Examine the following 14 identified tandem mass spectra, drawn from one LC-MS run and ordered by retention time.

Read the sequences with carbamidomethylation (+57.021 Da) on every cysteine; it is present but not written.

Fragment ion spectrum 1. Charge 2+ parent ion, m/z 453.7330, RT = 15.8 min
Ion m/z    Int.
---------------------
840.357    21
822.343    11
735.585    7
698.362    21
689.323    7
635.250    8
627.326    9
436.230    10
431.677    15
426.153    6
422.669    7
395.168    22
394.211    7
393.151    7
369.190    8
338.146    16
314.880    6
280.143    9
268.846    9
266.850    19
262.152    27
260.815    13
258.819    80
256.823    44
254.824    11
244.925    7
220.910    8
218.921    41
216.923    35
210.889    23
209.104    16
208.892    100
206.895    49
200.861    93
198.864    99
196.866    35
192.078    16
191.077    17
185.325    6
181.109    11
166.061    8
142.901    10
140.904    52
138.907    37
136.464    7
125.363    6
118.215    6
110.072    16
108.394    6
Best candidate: AHAHIDSR
Confidence: 90%
Peak assignments: 262.152 is y2; 698.362 is y6; 209.104 is b2; 110.072 is imm(H); 181.109 is a2; 627.326 is y5; 280.143 is b3

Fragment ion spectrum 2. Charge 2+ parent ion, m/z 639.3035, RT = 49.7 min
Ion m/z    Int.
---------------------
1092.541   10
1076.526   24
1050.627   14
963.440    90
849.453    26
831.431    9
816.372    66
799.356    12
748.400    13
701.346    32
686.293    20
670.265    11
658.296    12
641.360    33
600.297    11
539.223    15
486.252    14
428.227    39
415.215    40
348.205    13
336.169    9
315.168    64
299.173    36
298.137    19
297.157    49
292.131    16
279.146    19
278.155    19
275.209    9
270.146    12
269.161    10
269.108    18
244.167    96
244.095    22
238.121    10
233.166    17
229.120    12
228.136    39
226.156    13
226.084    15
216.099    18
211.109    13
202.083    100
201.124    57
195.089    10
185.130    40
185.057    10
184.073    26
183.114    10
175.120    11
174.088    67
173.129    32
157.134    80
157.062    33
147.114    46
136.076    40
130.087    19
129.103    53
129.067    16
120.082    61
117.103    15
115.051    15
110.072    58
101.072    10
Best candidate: NSLFDTNAHMK
Confidence: 99%
Peak assignments: 202.083 is b2; 963.440 is y8; 174.088 is a2; 816.372 is y7; 315.168 is b3; 120.082 is imm(F); 110.072 is imm(H); 201.124 is internal SL; 129.103 is y1-18; 297.157 is b3-18; 147.114 is y1; 415.215 is y3; 701.346 is y6; 173.129 is internal SL-28; 184.073 is b2-18; 1076.526 is y9; 278.155 is y2; 130.087 is y1-17; 216.099 is internal TN; 269.108 is internal HM; 486.252 is y4; 600.297 is y5; 185.057 is b2-17; 183.114 is internal SL-18

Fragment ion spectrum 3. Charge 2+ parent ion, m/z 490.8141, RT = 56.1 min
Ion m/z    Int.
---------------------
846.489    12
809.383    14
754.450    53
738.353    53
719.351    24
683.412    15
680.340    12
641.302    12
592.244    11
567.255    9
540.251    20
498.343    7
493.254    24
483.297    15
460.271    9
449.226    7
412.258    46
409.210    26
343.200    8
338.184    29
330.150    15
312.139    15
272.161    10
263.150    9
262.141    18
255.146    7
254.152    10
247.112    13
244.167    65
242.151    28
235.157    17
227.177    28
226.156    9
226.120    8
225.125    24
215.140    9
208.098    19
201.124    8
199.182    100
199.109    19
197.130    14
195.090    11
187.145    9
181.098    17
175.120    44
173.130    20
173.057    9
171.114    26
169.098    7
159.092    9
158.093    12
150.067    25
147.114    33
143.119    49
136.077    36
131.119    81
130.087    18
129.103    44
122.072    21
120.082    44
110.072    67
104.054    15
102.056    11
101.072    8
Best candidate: LIASLAPAPK
Confidence: 99%
Peak assignments: 199.182 is a2; 244.167 is y2; 754.450 is y8; 412.258 is y4; 129.103 is y1-18; 147.114 is y1; 242.151 is y5^2+; 227.177 is b2; 130.087 is y1-17; 483.297 is y5; 683.412 is y7; 254.152 is internal IAS-18; 272.161 is internal IAS; 226.156 is y2-18; 343.200 is internal ASLA
Likely also present: LQPTMFDK, 2+, precursor 490.25. Ions: 262.141 is y2; 409.210 is y3; 540.251 is y4; 641.302 is y5; 738.353 is y6

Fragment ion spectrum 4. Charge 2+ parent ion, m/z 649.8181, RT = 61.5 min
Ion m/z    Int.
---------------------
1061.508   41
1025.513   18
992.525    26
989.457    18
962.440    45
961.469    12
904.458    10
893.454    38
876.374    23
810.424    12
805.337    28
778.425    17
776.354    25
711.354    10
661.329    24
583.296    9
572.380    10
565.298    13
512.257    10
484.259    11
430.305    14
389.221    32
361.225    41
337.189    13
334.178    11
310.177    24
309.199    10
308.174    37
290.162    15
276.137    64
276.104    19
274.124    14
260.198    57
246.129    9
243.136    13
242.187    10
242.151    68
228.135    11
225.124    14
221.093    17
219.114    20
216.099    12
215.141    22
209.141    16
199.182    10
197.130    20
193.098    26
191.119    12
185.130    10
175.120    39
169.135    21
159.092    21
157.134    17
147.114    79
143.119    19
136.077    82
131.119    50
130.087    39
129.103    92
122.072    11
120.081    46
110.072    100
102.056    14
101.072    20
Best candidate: ICSQVQASFMK
Confidence: 90%
Peak assignments: 129.103 is y1-18; 147.114 is y1; 120.081 is imm(F); 130.087 is y1-17; 101.072 is imm(Q); 1025.513 is y9; 274.124 is b2; 810.424 is y7; 512.257 is y4; 711.354 is y6; 246.129 is a2; 583.296 is y5

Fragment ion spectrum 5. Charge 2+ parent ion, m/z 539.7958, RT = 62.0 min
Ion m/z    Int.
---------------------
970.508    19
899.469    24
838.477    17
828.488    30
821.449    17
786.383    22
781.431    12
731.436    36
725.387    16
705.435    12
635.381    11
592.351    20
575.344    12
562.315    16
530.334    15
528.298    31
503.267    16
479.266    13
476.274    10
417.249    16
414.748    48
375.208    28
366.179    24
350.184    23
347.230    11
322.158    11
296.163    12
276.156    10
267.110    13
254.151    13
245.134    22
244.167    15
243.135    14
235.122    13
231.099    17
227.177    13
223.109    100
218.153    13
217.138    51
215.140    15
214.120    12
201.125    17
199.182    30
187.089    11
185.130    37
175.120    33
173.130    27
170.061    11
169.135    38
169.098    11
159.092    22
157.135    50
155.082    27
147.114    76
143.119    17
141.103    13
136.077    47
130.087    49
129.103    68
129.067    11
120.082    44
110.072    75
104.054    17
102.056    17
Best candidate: VNTELFVEK
Confidence: 90%
Peak assignments: 147.114 is y1; 129.103 is y1-18; 130.087 is y1-17; 120.082 is imm(F); 102.056 is imm(E); 214.120 is b2; 635.381 is y5; 276.156 is y2

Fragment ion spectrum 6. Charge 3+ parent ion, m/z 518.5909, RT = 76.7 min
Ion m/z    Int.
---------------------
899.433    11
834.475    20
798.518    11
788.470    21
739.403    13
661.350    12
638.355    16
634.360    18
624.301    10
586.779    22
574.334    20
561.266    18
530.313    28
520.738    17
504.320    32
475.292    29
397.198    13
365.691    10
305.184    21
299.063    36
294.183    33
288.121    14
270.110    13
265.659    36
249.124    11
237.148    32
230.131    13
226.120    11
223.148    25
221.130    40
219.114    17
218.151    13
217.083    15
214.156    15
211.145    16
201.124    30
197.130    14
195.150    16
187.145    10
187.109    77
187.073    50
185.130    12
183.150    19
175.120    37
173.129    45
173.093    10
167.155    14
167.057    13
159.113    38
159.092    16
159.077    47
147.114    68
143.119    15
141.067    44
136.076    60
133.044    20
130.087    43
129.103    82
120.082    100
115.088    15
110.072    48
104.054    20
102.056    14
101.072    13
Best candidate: ADATDADDFKPIFK
Confidence: 90%
Peak assignments: 120.082 is imm(F); 129.103 is y1-18; 147.114 is y1; 187.073 is b2; 159.077 is a2; 130.087 is y1-17; 294.183 is y2; 504.320 is y4; 288.121 is internal DAT; 270.110 is internal DAT-18

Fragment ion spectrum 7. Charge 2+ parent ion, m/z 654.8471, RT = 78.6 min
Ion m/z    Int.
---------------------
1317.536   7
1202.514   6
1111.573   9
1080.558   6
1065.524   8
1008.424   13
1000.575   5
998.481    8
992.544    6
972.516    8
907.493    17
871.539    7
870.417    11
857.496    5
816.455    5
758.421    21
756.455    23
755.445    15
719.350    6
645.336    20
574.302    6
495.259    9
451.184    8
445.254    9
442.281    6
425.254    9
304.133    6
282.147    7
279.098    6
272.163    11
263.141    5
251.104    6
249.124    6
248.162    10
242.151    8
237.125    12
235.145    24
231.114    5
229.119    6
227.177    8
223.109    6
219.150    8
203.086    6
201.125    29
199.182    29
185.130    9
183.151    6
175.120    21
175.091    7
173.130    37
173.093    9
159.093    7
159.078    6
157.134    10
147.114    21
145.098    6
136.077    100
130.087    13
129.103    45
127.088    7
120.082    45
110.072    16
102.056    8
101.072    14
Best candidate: SLSNPTTIFSNK
Confidence: 90%
Peak assignments: 120.082 is imm(F); 129.103 is y1-18; 173.130 is a2; 201.125 is b2; 147.114 is y1; 907.493 is y8; 130.087 is y1-17; 495.259 is y4

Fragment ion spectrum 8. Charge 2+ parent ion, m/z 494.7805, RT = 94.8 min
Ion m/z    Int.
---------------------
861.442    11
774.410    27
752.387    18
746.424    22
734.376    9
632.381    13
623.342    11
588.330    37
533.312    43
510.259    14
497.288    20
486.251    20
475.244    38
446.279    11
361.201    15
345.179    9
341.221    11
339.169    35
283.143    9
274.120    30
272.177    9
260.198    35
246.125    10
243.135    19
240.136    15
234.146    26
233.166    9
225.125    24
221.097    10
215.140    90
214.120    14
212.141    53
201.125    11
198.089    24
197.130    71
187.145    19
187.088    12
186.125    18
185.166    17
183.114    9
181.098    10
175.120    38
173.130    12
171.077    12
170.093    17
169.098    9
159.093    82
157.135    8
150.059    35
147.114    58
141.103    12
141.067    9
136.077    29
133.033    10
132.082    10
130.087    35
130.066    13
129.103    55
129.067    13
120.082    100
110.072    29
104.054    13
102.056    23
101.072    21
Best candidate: ELNVSWLK
Confidence: 99%
Peak assignments: 215.140 is a2; 159.093 is imm(W); 147.114 is y1; 129.103 is y1-18; 533.312 is y4; 130.087 is y1-17; 260.198 is y2; 339.169 is b3-18; 225.125 is b2-18; 102.056 is a1; 746.424 is y6; 243.135 is b2; 632.381 is y5; 446.279 is y3
Likely also present: QSWLNWR, 2+, precursor 495.25. Ions: 175.120 is y1; 361.201 is y2; 475.244 is y3; 588.330 is y4; 774.410 is y5; 861.442 is y6

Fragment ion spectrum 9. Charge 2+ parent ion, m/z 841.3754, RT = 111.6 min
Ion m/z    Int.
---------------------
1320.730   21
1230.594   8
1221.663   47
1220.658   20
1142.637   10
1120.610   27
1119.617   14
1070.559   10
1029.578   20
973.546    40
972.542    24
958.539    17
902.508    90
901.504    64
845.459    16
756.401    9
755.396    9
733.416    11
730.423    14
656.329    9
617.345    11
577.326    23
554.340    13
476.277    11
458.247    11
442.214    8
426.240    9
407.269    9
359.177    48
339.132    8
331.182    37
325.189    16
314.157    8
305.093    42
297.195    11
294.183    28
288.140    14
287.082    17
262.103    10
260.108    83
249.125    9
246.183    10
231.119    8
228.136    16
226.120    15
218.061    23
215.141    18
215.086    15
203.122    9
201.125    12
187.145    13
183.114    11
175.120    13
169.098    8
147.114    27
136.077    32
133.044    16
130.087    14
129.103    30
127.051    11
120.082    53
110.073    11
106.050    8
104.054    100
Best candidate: CGSFCSTNDVFIFK
Confidence: 99%
Peak assignments: 120.082 is imm(F); 305.093 is b3; 129.103 is y1-18; 294.183 is y2; 147.114 is y1; 218.061 is b2; 287.082 is b3-18; 133.044 is a1; 130.087 is y1-17; 554.340 is y4; 1070.559 is y9; 407.269 is y3; 1230.594 is y10

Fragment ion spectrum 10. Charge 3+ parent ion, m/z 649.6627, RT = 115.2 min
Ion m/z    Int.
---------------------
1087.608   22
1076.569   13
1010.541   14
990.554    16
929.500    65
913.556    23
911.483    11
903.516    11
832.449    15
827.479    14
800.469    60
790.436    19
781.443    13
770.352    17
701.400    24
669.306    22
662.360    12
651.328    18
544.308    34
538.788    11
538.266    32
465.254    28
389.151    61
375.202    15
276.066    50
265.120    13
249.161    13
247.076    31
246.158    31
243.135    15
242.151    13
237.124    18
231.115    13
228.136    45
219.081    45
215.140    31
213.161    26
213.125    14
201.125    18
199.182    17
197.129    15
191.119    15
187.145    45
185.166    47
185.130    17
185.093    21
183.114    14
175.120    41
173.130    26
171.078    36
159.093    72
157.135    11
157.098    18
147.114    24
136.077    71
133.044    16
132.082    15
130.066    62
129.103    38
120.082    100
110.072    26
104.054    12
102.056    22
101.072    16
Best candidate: DMLTYALETQHENIIR
Confidence: 90%
Peak assignments: 136.077 is imm(Y); 219.081 is a2; 175.120 is y1; 247.076 is b2; 110.072 is imm(H); 102.056 is imm(E); 101.072 is imm(Q); 1010.541 is y8; 781.443 is y6; 104.054 is imm(M); 662.360 is y11^2+

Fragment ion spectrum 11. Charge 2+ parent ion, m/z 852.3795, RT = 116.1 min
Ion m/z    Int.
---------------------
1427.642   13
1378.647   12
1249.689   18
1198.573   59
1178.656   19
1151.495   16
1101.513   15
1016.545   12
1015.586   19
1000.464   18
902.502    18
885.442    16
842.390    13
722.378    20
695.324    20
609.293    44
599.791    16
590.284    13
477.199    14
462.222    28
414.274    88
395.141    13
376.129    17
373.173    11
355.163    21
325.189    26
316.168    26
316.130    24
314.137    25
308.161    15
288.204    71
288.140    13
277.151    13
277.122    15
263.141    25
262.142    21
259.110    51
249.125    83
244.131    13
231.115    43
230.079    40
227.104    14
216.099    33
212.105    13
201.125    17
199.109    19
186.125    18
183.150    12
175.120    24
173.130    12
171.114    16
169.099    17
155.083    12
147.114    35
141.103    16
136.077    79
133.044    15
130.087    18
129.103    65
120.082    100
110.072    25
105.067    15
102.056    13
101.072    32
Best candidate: EFGGDPTDYLFAEDK
Confidence: 99%
Peak assignments: 120.082 is imm(F); 249.125 is a2; 136.077 is imm(Y); 129.103 is y1-18; 1198.573 is y10; 259.110 is b2-18; 609.293 is y5; 230.079 is internal GGD; 147.114 is y1; 462.222 is y4; 314.137 is internal DPT; 316.130 is b3-18; 262.142 is y2; 722.378 is y6; 199.109 is internal PT; 1000.464 is y8; 130.087 is y1-17; 599.791 is y10^2+; 885.442 is y7; 171.114 is internal PT-28; 1101.513 is y9; 277.122 is b2; 477.199 is internal PTDY; 244.131 is y2-18; 102.056 is a1; 1427.642 is y13; 590.284 is internal PTDYL; 373.173 is y3-18

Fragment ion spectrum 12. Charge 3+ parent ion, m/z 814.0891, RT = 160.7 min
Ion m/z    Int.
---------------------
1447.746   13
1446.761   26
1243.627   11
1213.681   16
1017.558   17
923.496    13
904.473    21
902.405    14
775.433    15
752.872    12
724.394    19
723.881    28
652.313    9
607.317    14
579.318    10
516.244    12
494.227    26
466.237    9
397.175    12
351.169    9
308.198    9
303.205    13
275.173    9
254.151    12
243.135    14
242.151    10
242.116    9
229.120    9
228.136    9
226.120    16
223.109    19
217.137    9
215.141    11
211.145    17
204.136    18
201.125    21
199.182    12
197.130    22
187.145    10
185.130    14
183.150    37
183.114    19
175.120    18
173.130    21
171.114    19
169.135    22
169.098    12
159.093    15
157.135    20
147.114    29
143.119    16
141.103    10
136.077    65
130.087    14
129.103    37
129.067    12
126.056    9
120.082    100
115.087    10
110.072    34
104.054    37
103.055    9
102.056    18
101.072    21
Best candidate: (-17.03)-QVADPLMGVGFEPVIEGQTTIGAK
Confidence: 90%
Peak assignments: 120.082 is imm(F); 104.054 is imm(M); 129.103 is y1-18; 147.114 is y1; 494.227 is b5; 101.072 is imm(Q); 201.125 is y2-17; 904.473 is y9; 183.114 is a2; 102.056 is imm(E); 1017.558 is y10; 1213.681 is y12; 775.433 is y8; 607.317 is b6; 130.087 is y1-17; 397.175 is b4; 254.151 is a3; 242.151 is internal IGA; 579.318 is a6; 275.173 is y3

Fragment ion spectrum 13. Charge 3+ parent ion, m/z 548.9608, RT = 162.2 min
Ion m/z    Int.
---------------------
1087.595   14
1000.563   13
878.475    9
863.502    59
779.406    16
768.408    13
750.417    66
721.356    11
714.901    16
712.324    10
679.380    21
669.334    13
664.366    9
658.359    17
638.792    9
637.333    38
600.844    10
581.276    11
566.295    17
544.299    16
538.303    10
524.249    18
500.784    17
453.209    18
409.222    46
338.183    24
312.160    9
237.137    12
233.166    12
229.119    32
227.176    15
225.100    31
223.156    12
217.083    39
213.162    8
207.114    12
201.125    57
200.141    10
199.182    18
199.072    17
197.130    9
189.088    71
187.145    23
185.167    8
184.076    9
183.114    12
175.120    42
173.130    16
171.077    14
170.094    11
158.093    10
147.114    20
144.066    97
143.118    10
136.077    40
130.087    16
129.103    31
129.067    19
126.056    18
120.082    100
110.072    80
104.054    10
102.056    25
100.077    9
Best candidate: DTLDLSHLLLDSFR
Confidence: 99%
Peak assignments: 120.082 is imm(F); 110.072 is imm(H); 189.088 is a2; 750.417 is y6; 863.502 is y7; 201.125 is internal LS; 409.222 is y3; 175.120 is y1; 217.083 is b2; 637.333 is y5; 229.119 is internal LD; 225.100 is internal SH; 338.183 is internal LSH; 453.209 is internal DLSH; 524.249 is y4; 199.182 is internal LL-28; 500.784 is y8^2+; 658.359 is y11^2+; 199.072 is b2-18; 173.130 is internal LS-28; 544.299 is y9^2+; 714.901 is y12^2+; 227.176 is internal LL; 1087.595 is y9; 1000.563 is y8; 183.114 is internal LS-18; 158.093 is y1-17; 600.844 is y10^2+; 312.160 is b3-18

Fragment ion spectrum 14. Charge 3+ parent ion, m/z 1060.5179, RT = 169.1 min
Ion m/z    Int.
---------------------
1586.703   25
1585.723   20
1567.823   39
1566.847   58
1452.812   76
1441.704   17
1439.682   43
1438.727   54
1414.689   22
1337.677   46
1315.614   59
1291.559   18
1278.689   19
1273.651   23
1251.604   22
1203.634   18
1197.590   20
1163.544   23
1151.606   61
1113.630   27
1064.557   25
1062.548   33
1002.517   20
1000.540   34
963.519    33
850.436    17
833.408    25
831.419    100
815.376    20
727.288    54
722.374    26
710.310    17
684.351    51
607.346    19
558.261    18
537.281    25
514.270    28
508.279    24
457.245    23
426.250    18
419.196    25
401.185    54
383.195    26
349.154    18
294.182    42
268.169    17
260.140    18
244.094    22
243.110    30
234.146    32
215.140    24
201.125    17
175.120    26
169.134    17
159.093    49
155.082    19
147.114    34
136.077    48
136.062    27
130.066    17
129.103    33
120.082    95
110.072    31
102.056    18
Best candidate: ALSHQFFPGLDDGGDALTWSTLQDVDVFK
Confidence: 99%
Peak assignments: 831.419 is b7; 120.082 is imm(F); 1151.606 is y10; 1438.727 is y12; 684.351 is b6; 159.093 is imm(W); 1337.677 is y11; 294.182 is y2; 147.114 is y1; 963.519 is y8; 129.103 is y1-18; 110.072 is imm(H); 722.374 is y6; 383.195 is internal PGLD; 833.408 is y7-17; 1064.557 is y9; 537.281 is b5; 508.279 is y4; 244.094 is internal GDA; 607.346 is y5; 260.140 is b5-18^2+; 268.169 is internal PGL; 850.436 is y7

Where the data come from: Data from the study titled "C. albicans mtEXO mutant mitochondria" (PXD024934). Sample species: Candida albicans. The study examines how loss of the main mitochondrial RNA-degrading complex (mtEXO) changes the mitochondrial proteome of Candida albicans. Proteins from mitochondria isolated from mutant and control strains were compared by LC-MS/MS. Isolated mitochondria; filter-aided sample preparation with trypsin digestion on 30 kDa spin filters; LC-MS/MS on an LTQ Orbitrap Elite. Conditions of this sample: material: isolated mitochondria; extract: FASP trypsin digest. Digestion protease: trypsin. Recorded with HCD fragmentation (instrument: LTQ Orbitrap Elite).